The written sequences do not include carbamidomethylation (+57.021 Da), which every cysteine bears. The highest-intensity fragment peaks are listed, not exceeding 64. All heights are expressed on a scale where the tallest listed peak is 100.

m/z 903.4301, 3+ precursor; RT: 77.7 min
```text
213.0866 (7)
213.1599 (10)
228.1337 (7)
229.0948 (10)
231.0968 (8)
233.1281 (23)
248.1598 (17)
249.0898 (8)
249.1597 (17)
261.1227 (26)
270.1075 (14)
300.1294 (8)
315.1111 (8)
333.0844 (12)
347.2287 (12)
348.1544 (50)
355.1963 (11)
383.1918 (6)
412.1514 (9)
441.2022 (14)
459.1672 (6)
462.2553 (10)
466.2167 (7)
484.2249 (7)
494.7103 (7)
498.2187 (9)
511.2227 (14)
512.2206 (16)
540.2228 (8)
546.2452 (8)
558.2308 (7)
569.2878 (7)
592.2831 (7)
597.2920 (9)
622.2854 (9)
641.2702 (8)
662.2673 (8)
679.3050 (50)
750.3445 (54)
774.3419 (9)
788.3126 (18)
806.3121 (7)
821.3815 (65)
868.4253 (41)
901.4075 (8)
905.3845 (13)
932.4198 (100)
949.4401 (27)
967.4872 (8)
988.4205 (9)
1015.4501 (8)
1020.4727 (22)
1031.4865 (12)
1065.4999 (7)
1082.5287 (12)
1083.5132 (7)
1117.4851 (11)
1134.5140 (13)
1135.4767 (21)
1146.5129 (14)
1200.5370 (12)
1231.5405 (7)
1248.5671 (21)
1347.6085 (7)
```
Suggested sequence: LVPYSPGCGSVTEINNAQAAGCDVTK
ID confidence: secure
Chemical formula: C113H182N32O41S2; Mass error: +3.8 ppm; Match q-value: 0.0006; Order not shown by the fragments: L1-V2, P3-I14, T25-K26
Peak identities:
internal TE-H2O	213.0866
b2	213.1599
internal IN	228.1337
internal NN	229.0948
internal TE	231.0968
internal PY-CO	233.1281
y2	248.1598
internal PY	261.1227
internal NNA	300.1294
internal PGC	315.1111
internal GCD	333.0844
y3	347.2287
internal PYS	348.1544
internal PGCGS	459.1672
y4	462.2553
y9-H2O²⁺	466.2167
internal PGCGSV	558.2308
y5	622.2854
internal PYSPGC	662.2673
y6	679.3050
y7	750.3445
y8	821.3815
y9-NH3	932.4198
y9	949.4401
y10	1020.4727
y11-NH3	1117.4851
y11	1134.5140
y12-NH3	1231.5405
y12	1248.5671

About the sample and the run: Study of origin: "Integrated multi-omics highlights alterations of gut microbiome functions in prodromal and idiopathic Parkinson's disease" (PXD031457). Sample conditions: organism: human gut metagenome; material: feces. enzyme=trypsin. Instrument used: Q Exactive HF.